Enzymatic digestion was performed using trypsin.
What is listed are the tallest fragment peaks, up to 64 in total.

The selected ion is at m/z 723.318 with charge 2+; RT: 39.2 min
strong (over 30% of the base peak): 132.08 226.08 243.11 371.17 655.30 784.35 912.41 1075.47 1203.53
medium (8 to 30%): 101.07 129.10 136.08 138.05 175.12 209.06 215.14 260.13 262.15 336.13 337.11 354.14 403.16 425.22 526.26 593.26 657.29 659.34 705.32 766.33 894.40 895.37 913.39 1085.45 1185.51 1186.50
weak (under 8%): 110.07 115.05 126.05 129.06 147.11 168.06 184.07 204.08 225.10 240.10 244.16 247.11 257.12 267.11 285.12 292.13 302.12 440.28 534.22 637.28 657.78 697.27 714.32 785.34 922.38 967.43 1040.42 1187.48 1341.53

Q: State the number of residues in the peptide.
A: The peptide has 11 residues.

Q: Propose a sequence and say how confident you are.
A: NQQYQEETYSR (very high)

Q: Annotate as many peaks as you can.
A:
y8	1075.47
y9	1203.53
y7	912.41
b2	243.11
y6	784.35
b2-NH3	226.08
b3	371.17
y5	655.30
y4	526.26
immonium Q	101.07
y9-NH3	1186.50
y7-NH3	895.37
y1	175.12
b3-NH3	354.14
y2	262.15
y7-H2O	894.40
y10-H2O^2+	657.29
y3	425.22
y9-H2O	1185.51
immonium Y	136.08
y9-H2O^2+	593.26
int. QY	292.13
b2-H2O	225.10
int. QQ	257.12
b4	534.22
y10-NH3^2+	657.78